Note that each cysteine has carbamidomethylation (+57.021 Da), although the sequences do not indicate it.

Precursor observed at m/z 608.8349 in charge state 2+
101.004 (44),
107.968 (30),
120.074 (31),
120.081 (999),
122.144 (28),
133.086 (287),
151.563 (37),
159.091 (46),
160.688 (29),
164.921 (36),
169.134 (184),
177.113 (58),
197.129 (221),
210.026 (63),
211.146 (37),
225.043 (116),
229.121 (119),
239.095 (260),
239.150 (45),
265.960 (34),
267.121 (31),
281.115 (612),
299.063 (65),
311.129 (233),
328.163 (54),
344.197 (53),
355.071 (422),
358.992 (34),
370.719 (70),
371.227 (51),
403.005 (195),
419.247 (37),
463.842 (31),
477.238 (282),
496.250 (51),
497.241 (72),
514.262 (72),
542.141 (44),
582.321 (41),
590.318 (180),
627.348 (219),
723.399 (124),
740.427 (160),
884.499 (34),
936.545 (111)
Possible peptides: {"ISVNNVLPVFD": "tentative"}
Marked peaks: F immonium (120.081), PV-CO internal (169.134), PV internal (197.129), LP internal (211.146), y2 (281.115), VNN internal (328.163), PVF internal (344.197), y4 (477.238), y5 (590.318), b6 (627.348), b7-NH3 (723.399), b7 (740.427), b9 (936.545)

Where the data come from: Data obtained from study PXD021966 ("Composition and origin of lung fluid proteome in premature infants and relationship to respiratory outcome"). Material from Homo sapiens was analysed. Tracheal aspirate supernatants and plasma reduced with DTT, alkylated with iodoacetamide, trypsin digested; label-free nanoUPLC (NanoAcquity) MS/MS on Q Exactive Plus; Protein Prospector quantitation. Sample conditions: material: tracheal aspirate; clinical group: intubated premature infant with lung injury. Digestion was done with trypsin. The method of fragmentation was HCD.